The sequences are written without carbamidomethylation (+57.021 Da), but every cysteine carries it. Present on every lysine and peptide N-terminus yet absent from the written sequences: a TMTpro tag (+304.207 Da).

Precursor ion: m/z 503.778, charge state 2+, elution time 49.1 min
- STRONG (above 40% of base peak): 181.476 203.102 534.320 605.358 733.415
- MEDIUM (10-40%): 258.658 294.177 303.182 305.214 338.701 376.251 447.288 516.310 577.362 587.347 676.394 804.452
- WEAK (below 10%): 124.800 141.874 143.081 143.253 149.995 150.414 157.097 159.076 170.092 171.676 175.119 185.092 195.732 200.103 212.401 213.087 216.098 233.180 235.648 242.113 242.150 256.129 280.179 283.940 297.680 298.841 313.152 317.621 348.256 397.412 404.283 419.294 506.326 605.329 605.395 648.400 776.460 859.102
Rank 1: AASAAGASP
Posterior probability: 0.99
Theoretical neutral mass: 1005.5416 Da
Cleavages seen: 7 of 8
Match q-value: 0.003
Protein match: Alkyldihydroxyacetonephosphate synthase, peroxisomal (Agps, Q8C0I1)
Protein's organism: Mus musculus
Measured neutral mass: 1005.541 Da
Cleavage: one end was not made by the enzyme
Peak labels: {"y2": 203.102, "b1": 376.251, "b2": 447.288, "b3": 534.320, "b4": 605.358, "b5": 676.394, "b6": 733.415, "b7": 804.452, "y2-H2O": 185.092, "y3-H2O": 256.129, "y4-H2O": 313.152, "b3-H2O": 516.310, "b4-H2O": 587.347, "a1": 348.256, "a2": 419.294, "a3": 506.326, "a4": 577.362, "a5": 648.400, "a7": 776.460, "int AA": 143.081, "int AS": 159.076, "int AAG": 200.103, "int GAS": 216.098, "whole tag": 305.214}

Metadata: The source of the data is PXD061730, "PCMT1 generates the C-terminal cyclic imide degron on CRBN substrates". The study covers Homo sapiens and Mus musculus. Conditions of this sample: run type: fraction series; material: hippocampus; tmt channels: wild type and Crbn knockout mice (4 each); fraction: 4. Enzyme: trypsin. The spectra come from Orbitrap Eclipse, and fragmentation was by HCD.